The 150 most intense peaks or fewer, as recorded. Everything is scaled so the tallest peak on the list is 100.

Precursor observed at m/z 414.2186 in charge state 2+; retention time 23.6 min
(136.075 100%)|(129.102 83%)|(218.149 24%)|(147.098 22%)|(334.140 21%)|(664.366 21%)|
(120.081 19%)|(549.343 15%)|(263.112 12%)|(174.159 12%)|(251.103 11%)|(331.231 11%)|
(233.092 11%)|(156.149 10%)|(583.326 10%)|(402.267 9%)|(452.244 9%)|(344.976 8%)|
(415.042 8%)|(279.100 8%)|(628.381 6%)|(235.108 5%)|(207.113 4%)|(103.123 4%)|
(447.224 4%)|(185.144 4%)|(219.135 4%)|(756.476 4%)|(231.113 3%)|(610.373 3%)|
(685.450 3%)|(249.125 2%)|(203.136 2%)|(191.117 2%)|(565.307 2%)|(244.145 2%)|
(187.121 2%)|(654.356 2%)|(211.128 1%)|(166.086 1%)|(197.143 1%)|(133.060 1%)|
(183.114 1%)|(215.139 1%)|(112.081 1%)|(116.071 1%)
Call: YDFAIAK
Reliability: 99%
Alternative assignments: n/a
Modified residues: none | Formula: C40H58N8O11 | Error: +0.2 ppm | Intensity explained: 66% | Bonds covered: 5 of 6 | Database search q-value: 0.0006 | Measured neutral mass: 826.423 Da | Order not fixed by the main ion series: A6-K7
Annotated peaks: {"120.081": "F immonium", "129.102": "y1-H2O", "136.075": "Y immonium", "218.149": "y2", "251.103": "a2", "279.100": "b2", "331.231": "y3", "334.140": "internal-DFA", "402.267": "y4", "447.224": "internal-DFAI", "549.343": "y5", "664.366": "y6"}

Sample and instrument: Protease: trypsin.